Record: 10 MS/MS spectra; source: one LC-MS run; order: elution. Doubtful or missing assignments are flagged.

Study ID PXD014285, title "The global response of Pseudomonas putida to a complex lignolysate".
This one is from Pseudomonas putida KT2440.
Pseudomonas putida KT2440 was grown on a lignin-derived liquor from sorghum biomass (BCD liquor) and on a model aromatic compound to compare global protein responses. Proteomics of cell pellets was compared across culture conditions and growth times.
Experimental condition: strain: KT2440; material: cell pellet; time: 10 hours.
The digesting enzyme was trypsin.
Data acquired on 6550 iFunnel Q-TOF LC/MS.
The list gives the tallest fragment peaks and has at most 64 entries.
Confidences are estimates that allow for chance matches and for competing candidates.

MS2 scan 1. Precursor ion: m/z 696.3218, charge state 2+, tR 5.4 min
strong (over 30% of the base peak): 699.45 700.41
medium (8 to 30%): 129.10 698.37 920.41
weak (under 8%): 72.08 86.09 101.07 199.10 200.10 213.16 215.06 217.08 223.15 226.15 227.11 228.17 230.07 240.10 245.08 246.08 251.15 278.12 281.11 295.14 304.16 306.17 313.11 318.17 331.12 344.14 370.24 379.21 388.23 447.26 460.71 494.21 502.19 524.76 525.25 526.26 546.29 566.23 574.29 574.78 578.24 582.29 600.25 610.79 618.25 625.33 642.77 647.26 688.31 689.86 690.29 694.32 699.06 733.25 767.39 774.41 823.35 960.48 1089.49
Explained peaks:
- y(3)+ +NVR, 388.23
- y(5)+ +SA, 546.29
- y(7)+ +DI, 774.41
- y(9)+ +GE, 960.48
- b(3)+ +GDG, 230.07
- b(4)+ +T, 331.12
- b(7)+ +TGE, 618.25
- b(8)+ +D, 733.25
- b(4)-H2O+, 313.11
- V immonium, 72.08
- L/I immonium, 86.09
Putative IDs:
  GDGTTGEDISANVR [85%]
  DEVKPEQFDER [10%]
The evidence is split between these peptides.
Monoisotopic mass: 1390.6325 Da; Measured neutral mass: 1390.629 Da

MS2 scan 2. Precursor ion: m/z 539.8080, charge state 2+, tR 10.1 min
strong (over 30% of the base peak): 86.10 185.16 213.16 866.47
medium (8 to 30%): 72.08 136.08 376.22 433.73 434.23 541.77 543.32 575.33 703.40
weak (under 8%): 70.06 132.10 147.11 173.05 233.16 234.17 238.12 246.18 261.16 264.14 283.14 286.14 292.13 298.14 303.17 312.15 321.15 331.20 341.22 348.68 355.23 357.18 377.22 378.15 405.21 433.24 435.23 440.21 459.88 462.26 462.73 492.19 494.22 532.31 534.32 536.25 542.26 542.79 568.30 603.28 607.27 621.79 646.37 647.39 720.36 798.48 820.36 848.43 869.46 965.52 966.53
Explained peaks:
- y(2)+ +VK, 246.18
- y(4)+ +DT, 462.26
- y(5)+ +L, 575.33
- y(6)+ +A, 646.37
- y(7)+ +G, 703.40
- y(8)+ +Y, 866.47
- y(8)++, 433.73
- y(9)+ +V, 965.52
- b(2)+ +IV, 213.16
- b(3)+ +Y, 376.22
- b(4)+ +G, 433.24
- a(2)+, 185.16
- int. YGA, 292.13
- int. GALD, 357.18
- V immonium, 72.08
- L/I immonium, 86.10
- Y immonium, 136.08
Putative IDs:
  IVYGALDTVK [99%]
Monoisotopic mass: 1077.6070 Da; Measured neutral mass: 1077.601 Da

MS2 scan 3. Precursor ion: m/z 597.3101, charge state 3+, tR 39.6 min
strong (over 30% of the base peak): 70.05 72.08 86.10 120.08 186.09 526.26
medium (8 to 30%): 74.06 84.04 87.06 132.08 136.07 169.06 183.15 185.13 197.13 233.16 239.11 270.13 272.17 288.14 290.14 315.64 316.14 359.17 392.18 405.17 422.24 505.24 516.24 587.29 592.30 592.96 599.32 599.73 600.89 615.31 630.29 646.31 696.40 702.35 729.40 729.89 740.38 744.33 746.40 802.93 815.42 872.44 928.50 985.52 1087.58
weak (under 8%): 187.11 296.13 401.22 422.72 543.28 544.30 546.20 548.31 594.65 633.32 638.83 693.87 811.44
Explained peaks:
- y(1)++ +K, 74.06
- y(6)+, 696.40
- y(7)+ +D, 811.44
- y(9)+ +YL, 1087.58
- y(9)++, 544.30
- y(12)++ +DAI, 693.87
- y(13)++ +A, 729.40
- y(14)++ +F, 802.93
- b(2)+ +AN, 186.09
- b(2)-NH3+, 169.06
- int. YLD, 392.18
- L/I immonium, 86.10
- F immonium, 120.08
- Y immonium, 136.07
Putative IDs:
  ANFADAIYLDPLTHTK [90%]
Monoisotopic mass: 1788.9046 Da; Measured neutral mass: 1788.908 Da

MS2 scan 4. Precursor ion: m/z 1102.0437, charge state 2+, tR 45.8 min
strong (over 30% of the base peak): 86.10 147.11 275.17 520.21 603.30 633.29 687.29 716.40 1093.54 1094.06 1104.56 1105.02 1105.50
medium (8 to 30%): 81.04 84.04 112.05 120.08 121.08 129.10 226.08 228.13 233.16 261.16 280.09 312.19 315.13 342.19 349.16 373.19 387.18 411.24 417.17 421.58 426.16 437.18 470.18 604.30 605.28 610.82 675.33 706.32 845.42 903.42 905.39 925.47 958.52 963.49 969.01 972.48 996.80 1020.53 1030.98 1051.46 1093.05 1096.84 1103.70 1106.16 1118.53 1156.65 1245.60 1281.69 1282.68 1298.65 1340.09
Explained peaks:
- y(1)+ +K, 147.11
- y(3)+ +GA, 275.17
- y(6)+ +NVD, 603.30
- y(7)+ +L, 716.40
- y(8)+ +E, 845.42
- y(9)+ +L, 958.52
- y(12)+ +SHV, 1281.69
- b(2)+ +LF, 261.16
- b(5)+ +ENE, 633.29
- b(11)+, 1245.60
- b(6)-NH3+, 687.29
- b(8)-NH3+, 905.39
- a(2)+, 233.16
- precursor-H2O++, 1093.05
- precursor-NH3++, 1093.54
- E-H2O immonium, 84.04
- L/I immonium, 86.10
- F immonium, 120.08
Putative IDs:
  LFENEAAFSHVLELNVDGAK [45%]
  LFENEAAFSHVIELNVDGAK [45%]
Leucine and isoleucine cannot be told apart here.
Measured neutral mass: 2202.073 Da

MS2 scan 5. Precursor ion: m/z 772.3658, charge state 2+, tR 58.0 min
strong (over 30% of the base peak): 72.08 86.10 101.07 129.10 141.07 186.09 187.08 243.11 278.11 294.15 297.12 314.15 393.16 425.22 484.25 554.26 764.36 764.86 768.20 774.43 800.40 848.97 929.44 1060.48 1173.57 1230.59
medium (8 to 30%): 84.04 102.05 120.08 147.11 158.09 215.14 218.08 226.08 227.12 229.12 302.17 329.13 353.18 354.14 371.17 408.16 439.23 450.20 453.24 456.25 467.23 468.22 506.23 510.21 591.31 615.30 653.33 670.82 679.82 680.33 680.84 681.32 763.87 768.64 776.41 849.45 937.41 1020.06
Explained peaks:
- y(1)+ +K, 147.11
- y(3)+ +MF, 425.22
- y(4)+ +E, 554.26
- y(5)+ +V, 653.33
- y(6)+ +F, 800.40
- y(7)+ +E, 929.44
- y(8)+ +M, 1060.48
- y(9)+ +L, 1173.57
- y(10)+ +G, 1230.59
- y(11)++ +Q, 679.82
- b(2)+ +AN, 186.09
- b(3)+ +Q, 314.15
- b(4)+ +G, 371.17
- b(5)+ +L, 484.25
- b(6)+ +M, 615.30
- y(11)-H2O++, 670.82
- b(3)-NH3+, 297.12
- b(4)-NH3+, 354.14
- b(5)-NH3+, 467.23
- a(2)+, 158.09
- int. VE, 229.12
- int. NQ, 243.11
- int. MEF, 408.16
- V immonium, 72.08
- E-H2O immonium, 84.04
- L/I immonium, 86.10
- Q immonium, 101.07
- F immonium, 120.08
Putative IDs:
  ANQGLMEFVEMFK [99%]
Monoisotopic mass: 1542.7211 Da; Measured neutral mass: 1542.717 Da

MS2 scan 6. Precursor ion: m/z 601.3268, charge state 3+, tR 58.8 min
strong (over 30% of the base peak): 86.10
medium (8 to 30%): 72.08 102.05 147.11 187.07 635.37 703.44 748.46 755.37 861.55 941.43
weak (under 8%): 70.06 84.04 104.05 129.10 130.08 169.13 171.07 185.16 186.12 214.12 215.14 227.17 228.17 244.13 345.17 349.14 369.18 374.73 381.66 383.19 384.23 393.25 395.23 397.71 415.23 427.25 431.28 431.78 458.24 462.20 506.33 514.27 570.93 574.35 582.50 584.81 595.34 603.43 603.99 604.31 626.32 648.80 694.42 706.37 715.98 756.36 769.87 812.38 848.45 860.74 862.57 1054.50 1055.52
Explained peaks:
- y(1)+ +K, 147.11
- y(3)+ +FV, 393.25
- y(4)+ +L, 506.33
- y(5)+ +E, 635.37
- y(6)+ +I, 748.46
- y(6)++, 374.73
- y(7)+ +I, 861.55
- y(7)++, 431.28
- b(7)+, 626.32
- b(8)+ +E, 755.37
- b(9)+ +G, 812.38
- b(10)+ +E, 941.43
- b(11)+ +I, 1054.50
- y(1)-H2O+, 129.10
- y(1)-NH3+, 130.08
- y(2)-H2O+, 228.17
- a(2)+, 169.13
- int. GE, 187.07
- int. II, 227.17
- P immonium, 70.06
- V immonium, 72.08
- E-H2O immonium, 84.04
- L/I immonium, 86.10
- E immonium, 102.05
Putative IDs:
  VPDIGSGEGEIIELFVK [90%]
Monoisotopic mass: 1800.9509 Da; Measured neutral mass: 1800.959 Da

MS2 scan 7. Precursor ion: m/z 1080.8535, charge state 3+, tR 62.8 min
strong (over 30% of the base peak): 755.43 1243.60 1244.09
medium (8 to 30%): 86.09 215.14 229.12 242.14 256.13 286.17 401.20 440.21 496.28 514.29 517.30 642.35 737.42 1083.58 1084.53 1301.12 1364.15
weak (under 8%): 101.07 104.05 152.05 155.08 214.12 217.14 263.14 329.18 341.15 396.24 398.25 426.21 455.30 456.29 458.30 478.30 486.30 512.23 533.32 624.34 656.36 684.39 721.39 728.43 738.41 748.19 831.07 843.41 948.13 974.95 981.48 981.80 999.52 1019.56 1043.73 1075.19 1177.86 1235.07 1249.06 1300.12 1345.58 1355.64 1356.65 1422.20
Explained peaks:
- y(5)+, 517.30
- y(25)++, 1300.12
- y(26)++ +Q, 1364.15
- b(2)+ +VE, 229.12
- b(4)+ +AT, 401.20
- b(5)+ +L, 514.29
- b(6)+ +Q, 642.35
- b(7)+ +I, 755.43
- y(24)-NH3++, 1235.07
- y(26)-NH3++, 1355.64
- b(5)-H2O+, 496.28
- b(6)-H2O+, 624.34
- b(7)-H2O+, 737.42
- b(7)-NH3+, 738.41
- a(5)+, 486.30
- precursor-NH3+++, 1075.19
- int. ATL, 286.17
- int. PGGE, 341.15
- int. PGGEV, 440.21
- Q immonium, 101.07
- M immonium, 104.05
Putative IDs:
  VEATLQIPGGEVVANAEHEDMYAAIDALADK [60%]
  something else [40%]
Measured neutral mass: 3239.539 Da

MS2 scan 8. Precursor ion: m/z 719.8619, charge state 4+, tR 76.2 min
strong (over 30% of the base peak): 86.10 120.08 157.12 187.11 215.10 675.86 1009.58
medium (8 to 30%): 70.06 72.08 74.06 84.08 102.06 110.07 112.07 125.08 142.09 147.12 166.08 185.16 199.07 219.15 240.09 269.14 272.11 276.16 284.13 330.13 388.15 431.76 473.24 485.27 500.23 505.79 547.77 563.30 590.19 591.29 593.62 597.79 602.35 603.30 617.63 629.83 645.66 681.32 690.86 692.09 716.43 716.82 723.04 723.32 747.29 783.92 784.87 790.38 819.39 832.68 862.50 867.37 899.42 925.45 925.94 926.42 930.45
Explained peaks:
- y(1)+ +K, 147.12
- y(1)++, 74.06
- y(2)+ +E, 276.16
- y(5)+ +NLV, 602.35
- y(7)+ +FL, 862.50
- y(7)++, 431.76
- y(8)+ +F, 1009.58
- b(2)+ +DV, 215.10
- b(3)+ +D, 330.13
- b(12)-H2O++, 603.30
- b(18)-H2O++, 925.45
- a(2)+, 187.11
- V immonium, 72.08
- K-NH3 immonium, 84.08
- L/I immonium, 86.10
- E immonium, 102.06
- H immonium, 110.07
- F immonium, 120.08
Putative IDs:
  DVDGIVITHGTDTLEETAFFLNLVEK [90%]
Monoisotopic mass: 2875.4491 Da; Measured neutral mass: 2875.418 Da

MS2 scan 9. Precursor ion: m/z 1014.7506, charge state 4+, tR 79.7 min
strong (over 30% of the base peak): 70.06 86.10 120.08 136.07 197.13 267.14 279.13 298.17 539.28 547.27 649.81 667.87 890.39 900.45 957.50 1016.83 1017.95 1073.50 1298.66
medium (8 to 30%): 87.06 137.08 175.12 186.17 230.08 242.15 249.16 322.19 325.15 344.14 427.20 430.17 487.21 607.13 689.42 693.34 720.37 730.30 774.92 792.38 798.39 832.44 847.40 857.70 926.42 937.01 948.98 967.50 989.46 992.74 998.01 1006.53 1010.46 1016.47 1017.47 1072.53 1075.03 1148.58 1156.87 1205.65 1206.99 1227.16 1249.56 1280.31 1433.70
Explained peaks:
- y(1)+ +R, 175.12
- y(7)+, 890.39
- y(8)+ +V, 989.46
- y(11)+ +PVL, 1298.66
- y(12)++ +S, 693.34
- y(19)++, 1072.53
- b(11)+, 1205.65
- b(16)++, 900.45
- int. LHA, 322.19
- int. PVDNI, 539.28
- P immonium, 70.06
- L/I immonium, 86.10
- N immonium, 87.06
- F immonium, 120.08
- Y immonium, 136.07
Putative IDs:
  VLTVDLHADQIQGFFDIPVDNIYGSPVLVDDIEDQR [60%]
  something else [40%]
Measured neutral mass: 4054.973 Da

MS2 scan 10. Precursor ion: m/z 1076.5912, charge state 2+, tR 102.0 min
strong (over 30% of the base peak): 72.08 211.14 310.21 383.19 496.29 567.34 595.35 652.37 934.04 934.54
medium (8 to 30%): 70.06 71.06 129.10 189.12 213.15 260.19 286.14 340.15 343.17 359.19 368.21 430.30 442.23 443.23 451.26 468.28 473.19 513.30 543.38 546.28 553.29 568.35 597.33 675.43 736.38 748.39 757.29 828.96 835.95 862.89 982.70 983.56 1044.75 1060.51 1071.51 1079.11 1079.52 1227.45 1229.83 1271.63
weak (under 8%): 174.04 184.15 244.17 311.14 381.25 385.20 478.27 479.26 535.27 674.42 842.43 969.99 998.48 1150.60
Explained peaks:
- y(2)+ +LK, 260.19
- y(4)+ +GI, 430.30
- y(5)+ +L, 543.38
- y(6)+ +M, 674.42
- y(16)++, 828.96
- y(18)++ +PI, 934.04
- y(19)++ +V, 983.56
- b(3)+ +ADV, 286.14
- b(4)+ +P, 383.19
- b(5)+ +I, 496.29
- b(6)+ +V, 595.35
- b(7)+ +G, 652.37
- b(5)-H2O+, 478.27
- a(5)+, 468.28
- int. PI, 211.14
- P immonium, 70.06
- V immonium, 72.08
- y(18)++ iso1, 934.54
Putative IDs:
  ADVPIVGPVDSVLSEMLGILK [99%]
Monoisotopic mass: 2151.1861 Da; Measured neutral mass: 2151.168 Da